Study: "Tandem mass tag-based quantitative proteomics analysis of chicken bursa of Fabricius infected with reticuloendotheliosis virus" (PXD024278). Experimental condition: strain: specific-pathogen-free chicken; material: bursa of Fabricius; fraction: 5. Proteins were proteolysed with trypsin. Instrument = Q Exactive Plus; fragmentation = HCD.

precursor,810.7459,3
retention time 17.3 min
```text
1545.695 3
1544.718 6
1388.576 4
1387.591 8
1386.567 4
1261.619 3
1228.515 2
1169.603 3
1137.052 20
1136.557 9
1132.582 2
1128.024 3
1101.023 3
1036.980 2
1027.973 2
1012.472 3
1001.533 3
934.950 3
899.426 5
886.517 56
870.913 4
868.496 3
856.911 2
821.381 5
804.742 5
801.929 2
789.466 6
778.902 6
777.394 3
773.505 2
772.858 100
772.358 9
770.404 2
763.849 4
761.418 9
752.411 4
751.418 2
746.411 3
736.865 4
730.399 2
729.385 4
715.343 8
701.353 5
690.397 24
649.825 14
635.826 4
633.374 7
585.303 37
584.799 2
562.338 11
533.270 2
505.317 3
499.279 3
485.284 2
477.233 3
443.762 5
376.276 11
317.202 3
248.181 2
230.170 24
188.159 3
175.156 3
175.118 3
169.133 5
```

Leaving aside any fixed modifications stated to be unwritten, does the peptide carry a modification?
Yes, namely a TMT 6/10/11-plex tag on the N-terminus, carbamidomethylation on C2, a TMT 6/10/11-plex tag on K4 and a TMT 6/10/11-plex tag on K16.

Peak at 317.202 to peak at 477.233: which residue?
The gap comes to 160.031. The residue that fits is cysteine (C) with carbamidomethylation, residue mass 160.031.

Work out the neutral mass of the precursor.
The value is 2429.216 Da, the product of (m/z − 1.00728) and 3.

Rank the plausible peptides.
(+229.16)-SC(+57.02)YK(+229.16)GDEMDPVGAGEK(+229.16)
Confidence: 0.99
Not ruled out: none

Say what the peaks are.
376.276 -> y1; 505.317 -> y2; 562.338 -> y3; 633.374 -> y4; 690.397 -> y5; 789.466 -> y6; 886.517 -> y7; 443.762 -> y7++; 1001.533 -> y8; 1132.582 -> y9; 1261.619 -> y10; 317.202 -> b1; 477.233 -> b2; 499.279 -> b4++; 1169.603 -> b6; 585.303 -> b6++; 649.825 -> b7++; 715.343 -> b8++; 1544.718 -> b9; 772.858 -> b9++; 821.381 -> b10++; 870.913 -> b11++; 899.426 -> b12++; 934.950 -> b13++; 1027.973 -> b15++; 868.496 -> y7-H2O; 763.849 -> b9-H2O++; 804.742 -> p-H2O+++; 230.170 -> intact tag

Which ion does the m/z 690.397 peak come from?
It is y5 at m/z 690.397: the last 5 residues (GAGEK), charge 1+.

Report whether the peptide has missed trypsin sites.
1 skipped, after K4.